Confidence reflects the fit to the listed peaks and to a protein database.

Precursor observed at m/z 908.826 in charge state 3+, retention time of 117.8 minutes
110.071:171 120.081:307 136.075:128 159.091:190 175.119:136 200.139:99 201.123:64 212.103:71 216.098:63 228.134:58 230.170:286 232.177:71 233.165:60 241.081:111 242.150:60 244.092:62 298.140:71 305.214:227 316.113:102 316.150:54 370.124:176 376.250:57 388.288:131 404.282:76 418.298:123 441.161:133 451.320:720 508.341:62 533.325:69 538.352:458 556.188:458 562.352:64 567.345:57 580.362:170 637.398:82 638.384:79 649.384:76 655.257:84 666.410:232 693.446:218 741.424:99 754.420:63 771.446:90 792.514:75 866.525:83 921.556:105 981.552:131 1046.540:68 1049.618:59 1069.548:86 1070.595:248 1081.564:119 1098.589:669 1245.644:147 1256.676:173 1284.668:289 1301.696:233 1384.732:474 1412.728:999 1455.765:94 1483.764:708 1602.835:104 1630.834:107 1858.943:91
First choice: (+304.21)-RFYPTEWQAFIDSLQSK(+304.21)
Estimated probability: 99%
Calculated mass: 2723.4568 Da | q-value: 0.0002 | Protein match: Nucleolar protein 16 (Nop16, Q9CPT5) | Organism: Mus musculus | Precursor neutral mass: 2723.456 Da
Fragment ions: [(451.320, "y1"), (538.352, "y2"), (666.410, "y3"), (866.525, "y5"), (981.552, "y6"), (771.446, "b3"), (1098.589, "b6"), (1284.668, "b7"), (1412.728, "b8"), (1483.764, "b9"), (1630.834, "b10"), (1858.943, "b12"), (649.384, "y3-17"), (754.420, "b3-17"), (1081.564, "b6-17"), (1070.595, "a6"), (1256.676, "a7"), (1384.732, "a8"), (1455.765, "a9"), (1602.835, "a10"), (201.123, "int. SL"), (216.098, "int. QS"), (242.150, "int. LQ"), (298.140, "int. IDS-18"), (316.150, "int. IDS"), (120.081, "imm. F"), (136.075, "imm. Y"), (159.091, "imm. W"), (305.214, "cleaved tag")]

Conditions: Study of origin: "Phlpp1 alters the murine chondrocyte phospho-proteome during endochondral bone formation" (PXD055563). Sample origin: Mus musculus. The sample: material: chondrocytes; extract: total protein (unenriched); fraction: 07. Proteolysis was carried out with trypsin. Instrument for these spectra: Orbitrap Fusion Lumos.